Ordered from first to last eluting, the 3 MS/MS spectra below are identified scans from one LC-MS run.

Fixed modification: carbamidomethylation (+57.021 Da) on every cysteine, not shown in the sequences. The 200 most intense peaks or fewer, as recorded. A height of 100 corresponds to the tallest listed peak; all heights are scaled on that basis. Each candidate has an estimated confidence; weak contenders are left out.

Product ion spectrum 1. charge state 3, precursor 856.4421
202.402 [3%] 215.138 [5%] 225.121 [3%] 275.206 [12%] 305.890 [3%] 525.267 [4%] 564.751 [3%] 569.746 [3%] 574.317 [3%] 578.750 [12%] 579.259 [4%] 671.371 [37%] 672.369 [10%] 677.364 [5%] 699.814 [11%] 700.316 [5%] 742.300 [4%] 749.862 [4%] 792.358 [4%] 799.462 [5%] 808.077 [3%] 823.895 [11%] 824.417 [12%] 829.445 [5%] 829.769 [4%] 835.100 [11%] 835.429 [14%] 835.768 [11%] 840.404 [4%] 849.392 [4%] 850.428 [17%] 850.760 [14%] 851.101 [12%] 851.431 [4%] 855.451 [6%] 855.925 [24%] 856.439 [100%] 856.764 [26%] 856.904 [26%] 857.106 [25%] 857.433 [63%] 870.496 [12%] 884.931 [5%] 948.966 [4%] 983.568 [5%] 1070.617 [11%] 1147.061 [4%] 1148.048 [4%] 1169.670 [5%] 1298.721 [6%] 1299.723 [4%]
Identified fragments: 275.206 is y2 +KK; 574.317 is y5 +PSD; 671.371 is y6 +P; 799.462 is y7 +K; 870.496 is y8 +A; 983.568 is y9 +L; 1070.617 is y10 +S; 1169.670 is y11 +V; 1298.721 is y12 +E; 578.750 is b11 2+; 699.814 is b13 2+ +IE; 849.392 is b16 2+ +VSL; 884.931 is b17 2+ +A; 948.966 is b18 2+ +K; 1147.061 is b22 2+; 225.121 is b2-H2O; 525.267 is b5-NH3; 569.746 is b11-H2O 2+; 840.404 is b16-H2O 2+; 215.138 is a2; 835.100 is prec-CH4SO 3+; 850.428 is prec-H2O 3+; 856.439 is prec 3+; 672.369 is y6 isotope; 700.316 is b13 2+ isotope; 835.429 is prec-CH4SO 3+ isotope; 835.768 is prec-CH4SO 3+ 2nd isotope; 850.760 is prec-H2O 3+ isotope; 851.101 is prec-H2O 3+ 2nd isotope; 851.431 is prec-H2O 3+ 3rd isotope; 1299.723 is y12 isotope
Putative peptide: ELNGKEM(+15.99)GGSHIEVSLAKPPSDKK [very likely]
Mods: oxidation on M7; Formula: C109H183N31O38S; Error: -0.6 ppm; Intensity explained: 60%

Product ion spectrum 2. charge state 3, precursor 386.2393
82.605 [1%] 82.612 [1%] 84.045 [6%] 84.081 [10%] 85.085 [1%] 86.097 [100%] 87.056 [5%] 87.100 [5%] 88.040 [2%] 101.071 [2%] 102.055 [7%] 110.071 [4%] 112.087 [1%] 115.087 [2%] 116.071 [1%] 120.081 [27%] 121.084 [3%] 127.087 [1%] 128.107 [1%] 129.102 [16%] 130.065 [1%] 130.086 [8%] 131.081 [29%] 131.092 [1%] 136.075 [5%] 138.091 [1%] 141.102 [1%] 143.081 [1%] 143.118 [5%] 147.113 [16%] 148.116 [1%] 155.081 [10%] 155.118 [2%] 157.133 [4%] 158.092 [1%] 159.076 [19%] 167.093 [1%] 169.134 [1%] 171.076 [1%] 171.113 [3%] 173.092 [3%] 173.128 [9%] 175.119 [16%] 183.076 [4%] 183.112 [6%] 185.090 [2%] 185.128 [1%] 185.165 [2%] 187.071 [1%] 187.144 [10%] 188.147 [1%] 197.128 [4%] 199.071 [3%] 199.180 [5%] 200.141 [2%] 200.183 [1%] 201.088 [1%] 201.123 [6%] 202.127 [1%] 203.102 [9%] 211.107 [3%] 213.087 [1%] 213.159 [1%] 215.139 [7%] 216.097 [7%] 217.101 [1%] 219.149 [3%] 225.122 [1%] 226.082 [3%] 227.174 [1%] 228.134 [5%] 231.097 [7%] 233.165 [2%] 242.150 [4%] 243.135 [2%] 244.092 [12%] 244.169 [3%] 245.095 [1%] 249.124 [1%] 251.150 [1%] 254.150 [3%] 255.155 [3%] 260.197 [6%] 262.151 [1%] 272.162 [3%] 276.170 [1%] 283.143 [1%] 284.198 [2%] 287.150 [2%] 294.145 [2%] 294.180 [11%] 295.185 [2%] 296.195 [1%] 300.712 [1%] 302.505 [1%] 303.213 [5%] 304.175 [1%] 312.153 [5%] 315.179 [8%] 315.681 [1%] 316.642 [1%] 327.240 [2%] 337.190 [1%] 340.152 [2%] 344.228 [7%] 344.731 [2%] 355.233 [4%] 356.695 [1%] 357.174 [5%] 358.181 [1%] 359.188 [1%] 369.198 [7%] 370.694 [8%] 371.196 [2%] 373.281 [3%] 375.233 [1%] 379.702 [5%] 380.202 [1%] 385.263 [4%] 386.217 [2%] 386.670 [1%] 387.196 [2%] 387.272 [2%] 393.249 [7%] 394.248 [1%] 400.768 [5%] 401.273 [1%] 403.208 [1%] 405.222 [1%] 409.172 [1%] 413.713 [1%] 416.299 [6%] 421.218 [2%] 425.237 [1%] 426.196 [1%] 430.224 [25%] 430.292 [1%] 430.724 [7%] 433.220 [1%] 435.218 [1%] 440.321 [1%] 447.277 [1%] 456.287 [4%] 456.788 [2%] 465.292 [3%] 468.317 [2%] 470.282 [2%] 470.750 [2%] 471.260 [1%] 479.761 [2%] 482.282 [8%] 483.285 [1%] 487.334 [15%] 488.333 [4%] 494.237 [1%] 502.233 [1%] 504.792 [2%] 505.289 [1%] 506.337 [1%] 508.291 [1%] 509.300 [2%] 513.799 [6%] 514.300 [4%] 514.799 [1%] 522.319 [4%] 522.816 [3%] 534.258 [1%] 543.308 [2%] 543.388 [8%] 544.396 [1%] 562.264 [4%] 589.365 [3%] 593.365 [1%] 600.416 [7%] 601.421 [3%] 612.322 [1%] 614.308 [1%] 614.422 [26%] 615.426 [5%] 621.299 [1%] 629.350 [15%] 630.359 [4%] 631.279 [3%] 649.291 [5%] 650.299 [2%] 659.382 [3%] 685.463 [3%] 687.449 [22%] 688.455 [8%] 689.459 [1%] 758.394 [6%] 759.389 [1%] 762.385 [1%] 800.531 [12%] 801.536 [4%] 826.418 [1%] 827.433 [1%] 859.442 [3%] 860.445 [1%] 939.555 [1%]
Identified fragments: 175.119 is y1 +R; 303.213 is y2 +K; 416.299 is y3 +I; 487.334 is y4 +A; 244.169 is y4 2+; 600.416 is y5 +L; 300.712 is y5 2+; 687.449 is y6 +S; 344.228 is y6 2+; 800.531 is y7 +L; 400.768 is y7 2+; 465.292 is y8 2+ +E; 522.319 is y9 2+ +N; 228.134 is b2 +IN; 357.174 is b3 +E; 158.092 is y1-NH3; 456.287 is y8-H2O 2+; 513.799 is y9-NH3 2+; 211.107 is b2-NH3; 340.152 is b3-NH3; 200.141 is a2; 254.150 is internal SLA-H2O; 272.162 is internal SLA; 84.045 is Imm-E-H2O; 84.081 is Imm-K-NH3; 86.097 is Imm-L/I; 87.056 is Imm-N; 102.055 is Imm-E; 112.087 is Imm-R-NH3; 85.085 is Imm-K-NH3 isotope; 87.100 is Imm-L/I isotope; 344.731 is y6 2+ isotope; 358.181 is b3 isotope; 401.273 is y7 2+ isotope; 456.788 is y8-H2O 2+ isotope; 488.333 is y4 isotope; 514.300 is y9-NH3 2+ isotope; 514.799 is y9-NH3 2+ 2nd isotope; 522.816 is y9 2+ isotope; 601.421 is y5 isotope; 688.455 is y6 isotope; 689.459 is y6 2nd isotope; 801.536 is y7 isotope
Putative peptide: INELSLAIKR [near certain]
Mods: none; Formula: C51H93N15O15; Error: -1.3 ppm; Intensity explained: 35%
Probable co-eluting peptide: FREESLVFK (3+, m/z 385.54): 147.113 is y1; 294.180 is y2; 304.175 is b2; 393.249 is y3; 433.220 is b3; 562.264 is b4; 593.365 is y5; 649.291 is b5

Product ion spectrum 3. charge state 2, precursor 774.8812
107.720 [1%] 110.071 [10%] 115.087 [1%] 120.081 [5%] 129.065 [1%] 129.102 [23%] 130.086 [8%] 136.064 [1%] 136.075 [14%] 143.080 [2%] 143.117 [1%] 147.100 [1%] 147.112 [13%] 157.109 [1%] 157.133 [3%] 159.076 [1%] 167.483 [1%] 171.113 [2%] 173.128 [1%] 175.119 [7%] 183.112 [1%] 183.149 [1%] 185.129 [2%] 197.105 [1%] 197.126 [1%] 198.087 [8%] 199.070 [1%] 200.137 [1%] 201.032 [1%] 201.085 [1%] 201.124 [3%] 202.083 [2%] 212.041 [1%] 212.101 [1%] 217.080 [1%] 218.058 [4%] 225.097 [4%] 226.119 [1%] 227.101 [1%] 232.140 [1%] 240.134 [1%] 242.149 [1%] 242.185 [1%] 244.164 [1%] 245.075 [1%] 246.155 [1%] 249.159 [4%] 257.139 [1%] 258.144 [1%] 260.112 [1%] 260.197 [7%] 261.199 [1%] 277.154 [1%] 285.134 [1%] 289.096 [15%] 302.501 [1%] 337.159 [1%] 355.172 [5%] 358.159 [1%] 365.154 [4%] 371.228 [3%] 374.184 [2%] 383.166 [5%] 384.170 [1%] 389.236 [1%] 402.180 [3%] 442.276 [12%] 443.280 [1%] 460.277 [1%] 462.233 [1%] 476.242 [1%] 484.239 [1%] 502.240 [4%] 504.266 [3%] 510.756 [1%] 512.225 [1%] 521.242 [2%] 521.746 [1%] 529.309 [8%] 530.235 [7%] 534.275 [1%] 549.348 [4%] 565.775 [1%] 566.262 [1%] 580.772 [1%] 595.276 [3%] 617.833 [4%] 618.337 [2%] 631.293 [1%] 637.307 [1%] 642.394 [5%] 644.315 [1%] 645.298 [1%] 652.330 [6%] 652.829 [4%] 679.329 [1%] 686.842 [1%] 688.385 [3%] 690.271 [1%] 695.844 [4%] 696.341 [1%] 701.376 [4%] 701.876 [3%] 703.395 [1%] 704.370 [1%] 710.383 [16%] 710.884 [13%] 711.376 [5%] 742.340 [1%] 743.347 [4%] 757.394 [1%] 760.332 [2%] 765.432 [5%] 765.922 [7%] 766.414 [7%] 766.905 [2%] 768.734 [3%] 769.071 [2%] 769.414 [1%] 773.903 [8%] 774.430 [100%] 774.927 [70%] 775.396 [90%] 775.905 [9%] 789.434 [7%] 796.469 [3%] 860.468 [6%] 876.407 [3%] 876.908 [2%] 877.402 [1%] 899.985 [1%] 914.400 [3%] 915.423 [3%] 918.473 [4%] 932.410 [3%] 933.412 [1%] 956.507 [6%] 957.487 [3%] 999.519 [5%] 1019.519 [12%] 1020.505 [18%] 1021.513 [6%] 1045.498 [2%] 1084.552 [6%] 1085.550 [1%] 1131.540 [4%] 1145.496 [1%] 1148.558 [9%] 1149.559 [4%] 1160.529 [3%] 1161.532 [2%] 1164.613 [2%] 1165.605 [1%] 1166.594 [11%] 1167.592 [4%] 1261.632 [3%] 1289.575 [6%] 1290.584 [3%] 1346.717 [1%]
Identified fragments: 147.112 is y1 +K; 260.197 is y2 +I; 389.236 is y3 +E; 504.266 is y4 +D; 688.385 is y6 +AL; 789.434 is y7 +T; 918.473 is y8 +E; 1019.519 is y9 +T; 1166.594 is y10 +F; 652.330 is y11 2+ +H; 695.844 is y12 2+ +S; 159.076 is b2 +SA; 383.166 is b4 +SH; 530.235 is b5 +F; 631.293 is b6 +T; 760.332 is b7 +E; 932.410 is b9 +TA; 1045.498 is b10 +L; 1160.529 is b11 +D; 580.772 is b11 2+; 1289.575 is b12 +E; 129.102 is y1-H2O; 130.086 is y1-NH3; 242.185 is y2-H2O; 371.228 is y3-H2O; 686.842 is y12-H2O 2+; 365.154 is b4-H2O; 512.225 is b5-H2O; 914.400 is b9-H2O; 355.172 is a4; 502.240 is a5; 358.159 is internal LDE; 110.071 is Imm-H; 120.081 is Imm-F; 261.199 is y2 isotope; 384.170 is b4 isotope; 652.829 is y11 2+ isotope; 696.341 is y12 2+ isotope; 933.412 is b9 isotope; 1161.532 is b11 isotope; 1167.592 is y10 isotope; 1290.584 is b12 isotope
Putative peptide: SASHFTETALDEIK [near certain]
Mods: none; Formula: C67H105N17O25; Error: +0.7 ppm; Intensity explained: 24%
Probable co-eluting peptide: GCALQCAM(+15.99)LSPAVR (2+, m/z 775.37): 175.119 is y1; 218.058 is b2; 289.096 is b3; 402.180 is b4; 442.276 is y4; 529.309 is y5; 642.394 is y6; 690.271 is b6; 860.468 is y8; 1148.558 is y10; 1261.632 is y11

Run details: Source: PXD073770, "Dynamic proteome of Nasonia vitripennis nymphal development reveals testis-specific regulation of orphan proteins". Organism(s): Nasonia vitripennis. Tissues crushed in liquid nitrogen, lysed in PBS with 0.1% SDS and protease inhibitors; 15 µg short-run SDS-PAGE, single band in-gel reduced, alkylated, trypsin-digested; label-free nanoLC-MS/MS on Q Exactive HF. enzyme=trypsin. Spectrometer: Q Exactive HF.